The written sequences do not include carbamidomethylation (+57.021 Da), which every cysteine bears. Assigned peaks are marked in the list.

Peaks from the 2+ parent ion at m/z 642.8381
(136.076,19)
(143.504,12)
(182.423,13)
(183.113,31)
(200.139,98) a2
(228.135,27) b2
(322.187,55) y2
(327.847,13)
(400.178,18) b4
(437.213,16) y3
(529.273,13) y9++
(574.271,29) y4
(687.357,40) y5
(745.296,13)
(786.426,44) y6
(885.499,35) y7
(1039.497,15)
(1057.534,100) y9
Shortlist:
* NLGDVVLHDFR - near certain, 99%
Modifications: none
Chemical formula: C57H89N17O17
Explained intensity: 80%
Bond coverage: 7 of 10
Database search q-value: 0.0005

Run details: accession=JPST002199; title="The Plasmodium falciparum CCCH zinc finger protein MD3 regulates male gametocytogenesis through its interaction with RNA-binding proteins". Sample details: organism: Plasmodium falciparum. Proteins were cut into peptides with trypsin. The fragmentation method was HCD.